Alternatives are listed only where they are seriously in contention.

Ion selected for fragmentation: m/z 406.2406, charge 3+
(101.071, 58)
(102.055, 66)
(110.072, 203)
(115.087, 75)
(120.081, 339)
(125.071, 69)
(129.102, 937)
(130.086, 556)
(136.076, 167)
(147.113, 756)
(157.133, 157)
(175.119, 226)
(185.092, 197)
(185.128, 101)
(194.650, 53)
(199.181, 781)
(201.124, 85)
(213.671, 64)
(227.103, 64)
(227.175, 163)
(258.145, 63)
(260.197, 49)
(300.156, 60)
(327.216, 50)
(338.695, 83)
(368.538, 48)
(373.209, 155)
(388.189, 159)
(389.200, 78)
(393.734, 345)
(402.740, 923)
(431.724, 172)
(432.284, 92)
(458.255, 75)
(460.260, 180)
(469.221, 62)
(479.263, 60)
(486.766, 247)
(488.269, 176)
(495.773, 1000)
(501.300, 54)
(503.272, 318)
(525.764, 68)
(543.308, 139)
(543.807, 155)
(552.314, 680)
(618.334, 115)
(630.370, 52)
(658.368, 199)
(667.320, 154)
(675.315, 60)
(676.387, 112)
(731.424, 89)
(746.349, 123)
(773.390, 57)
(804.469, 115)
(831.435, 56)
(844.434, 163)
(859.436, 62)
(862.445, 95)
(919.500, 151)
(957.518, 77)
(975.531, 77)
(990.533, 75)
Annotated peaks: 147.113 is y1 +K; 373.209 is y3 +PE; 501.300 is y4 +K; 804.469 is y6 +FR; 402.740 is y6++; 919.500 is y7 +D; 990.533 is y8 +A; 495.773 is y8++; 552.314 is y9++ +L; 227.175 is b2 +LL; 129.102 is y1-H2O; 130.086 is y1-NH3; 258.145 is y2-H2O; 393.734 is y6-H2O++; 486.766 is y8-H2O++; 543.308 is y9-H2O++; 199.181 is a2; 157.133 is int LA-CO; 185.128 is int LA; 227.103 is int PE; 300.156 is int LAD; 102.055 is imm. E; 120.081 is imm. F; 543.807 is y9-H2O++ M+1
Assignment: LLADFRKPEK (prob. 99%)
Share of listed intensity explained: 65% | Protein: Dedicator of cytokinesis protein 9 (Dock9, Q8BIK4) | Residues: 574-583 | Protein's organism: Mus musculus | Stretches of unproven order: F5-R6, P8-E9

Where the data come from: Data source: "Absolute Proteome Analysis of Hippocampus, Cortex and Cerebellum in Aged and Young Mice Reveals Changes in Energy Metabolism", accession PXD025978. The sample was taken from Mus musculus. Conditions of this sample: strain: C57BL/10J; extract: SDS lysate, MED FASP LysC and trypsin digest. For digestion, trypsin was used. Which instrument and fragmentation? Q Exactive HF and HCD.